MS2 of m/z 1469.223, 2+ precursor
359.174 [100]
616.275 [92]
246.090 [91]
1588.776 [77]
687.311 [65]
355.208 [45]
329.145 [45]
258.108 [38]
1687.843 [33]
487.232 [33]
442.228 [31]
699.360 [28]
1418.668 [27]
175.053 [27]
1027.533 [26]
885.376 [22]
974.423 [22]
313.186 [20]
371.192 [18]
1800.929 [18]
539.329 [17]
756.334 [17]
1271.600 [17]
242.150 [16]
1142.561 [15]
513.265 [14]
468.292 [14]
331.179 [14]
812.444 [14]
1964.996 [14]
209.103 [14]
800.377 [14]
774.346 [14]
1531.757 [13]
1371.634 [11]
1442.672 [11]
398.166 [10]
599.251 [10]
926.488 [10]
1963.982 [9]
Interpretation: [Carbamyl]-MALQEASEAYLVGLFEDTNLC[Carbamidomethyl]AIHAK
Confidence: very high
Elemental formula: C128H201N33O42S2
Monoisotopic mass: 2936.4048 Da
Protein match: Histone H3.2 (H3C15, Q71DI3)
Residues: 91-116
Taxon: Homo sapiens
Peak assignments:
175.053	b1
209.103	internal HA
242.150	internal LQ
246.090	b2
258.108	internal QE
313.186	internal ALQ
329.145	internal QEA
331.179	a3
355.208	y3
359.174	b3
371.192	internal LQE
442.228	internal ALQE
468.292	y4
487.232	b4
539.329	y5
599.251	b5-NH3
616.275	b5
687.311	b6
699.360	y6
756.334	b7-H2O
774.346	b7
812.444	y7
885.376	b8-H2O
926.488	y8
974.423	b9
1027.533	y9
1142.561	y10
1271.600	y11
1418.668	y12
1531.757	y13
1588.776	y14
1687.843	y15
1800.929	y16
1963.982	y17
1964.996	y17+i

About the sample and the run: Taxon: Homo sapiens. Sample details: clinical group: histologically normal; time: fetal; material: testis; extract: basic reversed-phase peptide fractionation; method: basic reversed-phase fractionation, LTQ Orbitrap Elite; fraction: 23. The technique used to fragment the peptides was HCD.